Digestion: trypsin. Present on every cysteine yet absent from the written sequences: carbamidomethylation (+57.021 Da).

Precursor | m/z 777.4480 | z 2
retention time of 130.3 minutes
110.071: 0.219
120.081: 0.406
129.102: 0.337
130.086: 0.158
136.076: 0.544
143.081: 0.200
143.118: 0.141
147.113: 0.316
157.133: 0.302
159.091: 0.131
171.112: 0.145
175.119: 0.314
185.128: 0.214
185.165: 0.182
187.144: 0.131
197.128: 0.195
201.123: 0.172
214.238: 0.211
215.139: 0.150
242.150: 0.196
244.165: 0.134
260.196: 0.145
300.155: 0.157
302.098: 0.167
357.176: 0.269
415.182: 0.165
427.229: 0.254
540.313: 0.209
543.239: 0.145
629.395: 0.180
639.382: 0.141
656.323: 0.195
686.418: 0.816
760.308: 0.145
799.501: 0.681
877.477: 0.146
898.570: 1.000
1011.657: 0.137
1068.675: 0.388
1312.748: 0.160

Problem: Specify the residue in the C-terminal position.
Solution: Lysine (K).

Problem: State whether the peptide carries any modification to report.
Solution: No, nothing to report.

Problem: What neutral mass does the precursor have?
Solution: From (m/z − 1.00728) × 2 we get 1552.881 Da.

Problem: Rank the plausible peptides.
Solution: AAVDEGIVIGGGAALIK
Match probability: 99%

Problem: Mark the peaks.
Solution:
129.102 y1-H2O
130.086 y1-NH3
143.081 b2
143.118 int. AV-CO
147.113 y1
157.133 int. AL-CO
171.112 int. AV
185.128 int. AL
242.150 b3
260.196 y2
300.155 int. EGI
302.098 int. DEG
357.176 b4
415.182 int. AVDE
543.239 b6
629.395 y7
656.323 b7
686.418 y8
799.501 y9
898.570 y10
1011.657 y11
1068.675 y12
1312.748 y14